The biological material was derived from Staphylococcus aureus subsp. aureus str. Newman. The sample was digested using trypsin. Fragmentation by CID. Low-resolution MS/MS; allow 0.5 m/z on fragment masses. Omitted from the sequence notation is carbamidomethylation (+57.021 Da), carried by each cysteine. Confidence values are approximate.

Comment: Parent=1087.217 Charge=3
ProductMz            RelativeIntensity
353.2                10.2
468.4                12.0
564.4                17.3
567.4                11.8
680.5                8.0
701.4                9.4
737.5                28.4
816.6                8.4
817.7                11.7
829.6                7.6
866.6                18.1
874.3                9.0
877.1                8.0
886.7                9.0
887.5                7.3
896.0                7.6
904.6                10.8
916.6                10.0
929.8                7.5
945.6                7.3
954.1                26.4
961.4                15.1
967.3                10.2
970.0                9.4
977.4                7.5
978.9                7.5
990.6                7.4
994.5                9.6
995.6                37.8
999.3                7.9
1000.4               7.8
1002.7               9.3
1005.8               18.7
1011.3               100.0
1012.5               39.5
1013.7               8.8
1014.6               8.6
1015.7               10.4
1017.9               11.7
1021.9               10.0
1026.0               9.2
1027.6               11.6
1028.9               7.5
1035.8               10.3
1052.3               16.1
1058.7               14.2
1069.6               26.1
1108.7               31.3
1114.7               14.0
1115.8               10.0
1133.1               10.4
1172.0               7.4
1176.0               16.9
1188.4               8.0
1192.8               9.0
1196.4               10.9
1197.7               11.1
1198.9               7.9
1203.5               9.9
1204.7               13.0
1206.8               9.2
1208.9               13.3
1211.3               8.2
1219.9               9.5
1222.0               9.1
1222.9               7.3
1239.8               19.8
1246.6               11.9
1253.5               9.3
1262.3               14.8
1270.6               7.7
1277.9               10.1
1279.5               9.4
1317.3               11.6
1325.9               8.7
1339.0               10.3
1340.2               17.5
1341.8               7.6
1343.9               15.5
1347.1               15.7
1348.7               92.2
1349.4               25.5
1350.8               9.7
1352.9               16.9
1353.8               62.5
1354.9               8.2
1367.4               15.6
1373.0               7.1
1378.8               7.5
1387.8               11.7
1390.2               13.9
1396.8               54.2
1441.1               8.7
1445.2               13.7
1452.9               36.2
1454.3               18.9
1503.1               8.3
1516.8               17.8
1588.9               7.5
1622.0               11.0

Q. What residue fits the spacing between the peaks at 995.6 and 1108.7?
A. The gap is 113.1, which matches leucine or isoleucine (L/I), residue mass 113.1.

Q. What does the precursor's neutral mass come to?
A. Neutral mass = 3 × (m/z − 1.00728) = 3258.629 Da.

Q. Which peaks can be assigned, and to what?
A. 353.2 is y3 +PTK[+8.0142]; 468.4 is y4 +D; 567.4 is y5 +V; 680.5 is y6 +I; 737.5 is y7 +G; 866.6 is y8 +E; 995.6 is y9 +E; 1108.7 is y10 +L; 1239.8 is y11 +M; 1353.8 is y12 +N; 1452.9 is y13 +V; 1027.6 is y18++; 1348.7 is y25++; 564.4 is b5; 817.7 is b8 +PGV; 1206.8 is b12; 1277.9 is b13 +A; 1378.8 is b14 +T; 904.6 is b17++ +NEW; 954.1 is b18++ +V; 1011.3 is b19++ +N; 1133.1 is b21++ +ML; 1197.7 is b22++ +E; 1262.3 is b23++ +E; 1396.8 is b26++ +GIV; 1454.3 is b27++ +D; 1503.1 is b28++ +P; 1387.8 is b26-H2O++; 1350.8 is a14; 1354.9 is y12 M+1

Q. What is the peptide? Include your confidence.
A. LK[+8.0142]NAEPGVGFNAATNEWVNMLEEGIVDPTK[+8.0142]
Conf.: 99%

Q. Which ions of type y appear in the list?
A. y3, y4, y5, y6, y7, y8, y9, y10, y11, y12, y13, y18 and y25.

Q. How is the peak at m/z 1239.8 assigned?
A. Ion y11 is the peak at m/z 1239.8: the last 11 residues (MLEEGIVDPTK), charge 1+.

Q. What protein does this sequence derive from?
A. Chaperonin GroEL (groEL, A6QIM7), residues 466 to 495.